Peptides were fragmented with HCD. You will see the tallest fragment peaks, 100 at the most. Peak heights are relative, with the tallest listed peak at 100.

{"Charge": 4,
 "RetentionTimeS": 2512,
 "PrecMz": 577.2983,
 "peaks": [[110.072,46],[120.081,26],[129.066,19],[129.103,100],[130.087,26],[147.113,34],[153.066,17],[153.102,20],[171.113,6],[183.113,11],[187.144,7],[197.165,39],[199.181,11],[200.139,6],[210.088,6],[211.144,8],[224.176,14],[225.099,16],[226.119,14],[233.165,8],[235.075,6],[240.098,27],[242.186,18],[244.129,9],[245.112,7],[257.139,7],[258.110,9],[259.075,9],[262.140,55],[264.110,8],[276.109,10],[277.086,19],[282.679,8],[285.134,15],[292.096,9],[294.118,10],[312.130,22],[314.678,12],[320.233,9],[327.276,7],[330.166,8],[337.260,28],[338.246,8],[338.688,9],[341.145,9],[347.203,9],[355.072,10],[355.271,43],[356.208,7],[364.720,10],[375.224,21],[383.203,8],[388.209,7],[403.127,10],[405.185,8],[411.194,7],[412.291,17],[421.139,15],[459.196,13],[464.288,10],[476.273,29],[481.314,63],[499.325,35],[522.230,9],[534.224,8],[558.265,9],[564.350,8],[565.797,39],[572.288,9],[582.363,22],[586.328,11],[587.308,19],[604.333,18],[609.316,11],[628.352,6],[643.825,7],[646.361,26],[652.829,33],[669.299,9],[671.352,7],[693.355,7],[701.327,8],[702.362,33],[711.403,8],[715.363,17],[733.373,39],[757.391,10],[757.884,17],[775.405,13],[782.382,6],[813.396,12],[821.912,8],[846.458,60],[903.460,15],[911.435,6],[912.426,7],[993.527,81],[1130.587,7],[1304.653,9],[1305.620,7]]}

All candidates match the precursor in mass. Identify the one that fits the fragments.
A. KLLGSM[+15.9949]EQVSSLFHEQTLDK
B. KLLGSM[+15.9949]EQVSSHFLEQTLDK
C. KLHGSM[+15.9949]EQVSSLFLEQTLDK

Answer: B
b and y ions with a match: 20 for A, 22 for B and 9 for C.

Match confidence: 0.99
Peak identities:
129.103,y1-H2O
993.527,y8
481.314,b5-H2O
846.458,y7
262.140,y2
110.072,immonium H
355.271,b3
733.373,y6
565.797,y9++
499.325,b5
147.113,y1
702.362,y12++
652.829,y11++
476.273,y4
337.260,b3-H2O
240.098,int(EQ-H2O)
130.087,y1-NH3
120.081,immonium F
646.361,b6
582.363,b6-CH4SO
312.130,int(SSH)
375.224,y3
277.086,int(M[+15.9949]E)
587.308,y5-NH3
242.186,b2
604.333,y5
412.291,b4
757.884,y13-NH3++
715.363,y6-H2O
225.099,int(SH)
421.139,int(GSM[+15.9949]E)
285.134,int(HF)
903.460,b8
224.176,b2-H2O
775.405,b7
459.196,int(SSHF)
314.678,b6-H2O++
609.316,y10++
757.391,b7-H2O
294.118,int(SSH-H2O)
258.110,int(EQ)
259.075,int(M[+15.9949]E-H2O)
244.129,y2-H2O
292.096,int(GSM[+15.9949])
1304.653,y11
821.912,y14-H2O++
338.246,b3-NH3
711.403,b7-CH4SO
330.166,int(TLD)
643.825,y11-H2O++
245.112,y2-NH3
1130.587,y9
257.139,int(HF-CO)
327.276,a3
693.355,y12-H2O++
388.209,b7++
171.113,int(LG)
628.352,b6-H2O
235.075,int(SM[+15.9949])